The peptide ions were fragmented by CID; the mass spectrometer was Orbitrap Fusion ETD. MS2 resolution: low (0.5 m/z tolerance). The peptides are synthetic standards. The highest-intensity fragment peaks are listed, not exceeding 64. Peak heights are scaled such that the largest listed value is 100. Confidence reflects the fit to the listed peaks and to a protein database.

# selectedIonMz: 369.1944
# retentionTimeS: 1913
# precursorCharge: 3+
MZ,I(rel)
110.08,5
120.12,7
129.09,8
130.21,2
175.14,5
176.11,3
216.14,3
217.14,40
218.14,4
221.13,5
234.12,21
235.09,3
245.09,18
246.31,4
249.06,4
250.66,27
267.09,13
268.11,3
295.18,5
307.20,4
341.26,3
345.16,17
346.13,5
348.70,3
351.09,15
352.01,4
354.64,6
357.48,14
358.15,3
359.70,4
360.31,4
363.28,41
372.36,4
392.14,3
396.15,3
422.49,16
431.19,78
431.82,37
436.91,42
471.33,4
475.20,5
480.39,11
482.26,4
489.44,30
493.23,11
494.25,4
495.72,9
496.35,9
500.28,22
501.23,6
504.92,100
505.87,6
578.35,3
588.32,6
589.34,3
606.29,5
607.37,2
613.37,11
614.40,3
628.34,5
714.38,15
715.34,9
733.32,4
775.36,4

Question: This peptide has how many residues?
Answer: Its length is 9 residues.

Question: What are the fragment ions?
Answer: y2 234.12, y4 500.28, y4(2+) 250.66, y5 613.37, y5(2+) 307.20, y6 714.38, y7(2+) 431.19, y8(2+) 504.92, b2 245.09, b3 392.14, b4 493.23, b5 606.29, b6(2+) 372.36, b7(2+) 436.91, b8(2+) 480.39, y1-18 129.09, y2-18 216.14, y3-18 345.16, y4-18 482.26, y8-18(2+) 495.72, b4-18 475.20, b5-18 588.32, a2 217.14, immonium H 110.08, immonium F 120.12, b4 iso1 494.25, y4 iso1 501.23, b5-18 iso1 589.34, b5 iso1 607.37, y5 iso1 614.40, y6 iso1 715.34

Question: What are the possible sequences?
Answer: PFFTLHESK - 0.99

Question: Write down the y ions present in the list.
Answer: y2, y4, y5, y6, y7 and y8.